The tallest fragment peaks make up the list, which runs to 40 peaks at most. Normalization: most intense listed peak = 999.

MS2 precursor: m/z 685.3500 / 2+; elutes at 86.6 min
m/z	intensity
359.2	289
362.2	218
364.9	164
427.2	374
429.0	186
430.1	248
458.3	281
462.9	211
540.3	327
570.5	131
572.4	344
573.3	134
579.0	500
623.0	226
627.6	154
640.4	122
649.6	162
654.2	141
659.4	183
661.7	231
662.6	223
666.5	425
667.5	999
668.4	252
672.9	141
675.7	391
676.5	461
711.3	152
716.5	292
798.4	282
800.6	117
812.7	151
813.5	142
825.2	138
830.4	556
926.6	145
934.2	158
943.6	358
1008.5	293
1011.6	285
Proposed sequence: (+27.99)-SPDVINGSPISQK (prob. 75%); else S(+27.99)PDVINGSPISQK (prob. 10%)
Peak annotations for the leading candidate: 362.2 (y3); 572.4 (y5); 659.4 (y6); 716.5 (y7); 830.4 (y8); 943.6 (y9); 427.2 (b4); 540.3 (b5); 711.3 (b7); 798.4 (b8); 1008.5 (b10); 458.3 (y4-NH3); 813.5 (y8-NH3); 926.6 (y9-NH3); 676.5 (p-H2O^2); 573.3 (y5+i)

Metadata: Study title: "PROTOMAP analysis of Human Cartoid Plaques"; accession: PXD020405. Species sampled: Homo sapiens. Conditions of this sample: material: carotid atherosclerotic plaque tissue; clinical group: carotid atherosclerosis; method: SDS-PAGE in-gel tryptic digest, label-free LC-MS/MS; fraction: gel band 1. The peptides result from digestion with trypsin. Fragmentation | CID. Fragments were measured at unit resolution, so match them within 0.5 m/z.